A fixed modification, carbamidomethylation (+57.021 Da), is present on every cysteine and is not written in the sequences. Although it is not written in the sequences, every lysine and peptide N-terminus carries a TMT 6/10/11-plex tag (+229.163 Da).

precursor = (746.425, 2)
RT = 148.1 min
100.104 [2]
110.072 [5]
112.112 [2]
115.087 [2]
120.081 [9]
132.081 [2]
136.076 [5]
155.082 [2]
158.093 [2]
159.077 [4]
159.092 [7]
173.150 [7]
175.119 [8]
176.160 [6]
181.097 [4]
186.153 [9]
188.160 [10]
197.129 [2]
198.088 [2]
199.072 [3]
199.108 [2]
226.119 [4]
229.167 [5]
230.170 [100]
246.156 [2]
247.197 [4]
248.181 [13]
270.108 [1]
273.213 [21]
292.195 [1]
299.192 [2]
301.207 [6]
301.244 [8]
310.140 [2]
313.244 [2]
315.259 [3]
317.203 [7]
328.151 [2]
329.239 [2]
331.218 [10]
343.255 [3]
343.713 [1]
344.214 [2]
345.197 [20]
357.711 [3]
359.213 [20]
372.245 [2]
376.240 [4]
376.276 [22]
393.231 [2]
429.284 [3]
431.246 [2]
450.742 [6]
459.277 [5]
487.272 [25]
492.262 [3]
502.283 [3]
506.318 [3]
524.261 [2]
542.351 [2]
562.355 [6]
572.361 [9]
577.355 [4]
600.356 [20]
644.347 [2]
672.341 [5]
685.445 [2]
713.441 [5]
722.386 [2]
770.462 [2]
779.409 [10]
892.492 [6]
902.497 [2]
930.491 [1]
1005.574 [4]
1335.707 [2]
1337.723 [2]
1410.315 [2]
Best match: EQLIGCWK
ID confidence: high
Calculated monoisotopic mass: 1490.8321 Da; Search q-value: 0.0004; Measured neutral mass: 1490.835 Da
Marked peaks:
mz,ion
376.276,y1
562.355,y2
722.386,y3
779.409,y4
892.492,y5
1005.574,y6
359.213,b1
487.272,b2
600.356,b3
713.441,b4
770.462,b5
930.491,b6
331.218,a1
459.277,a2
572.361,a3
685.445,a4
902.497,a6
159.092,imm W
230.170,intact tag

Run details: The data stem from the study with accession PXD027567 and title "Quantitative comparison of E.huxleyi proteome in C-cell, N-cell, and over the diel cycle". Organism of origin: Emiliania huxleyi. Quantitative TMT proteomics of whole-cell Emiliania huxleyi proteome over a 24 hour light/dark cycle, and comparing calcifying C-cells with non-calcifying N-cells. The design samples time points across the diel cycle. enzyme=trypsin. Instrument used: Q Exactive HF. Fragmentation used: HCD.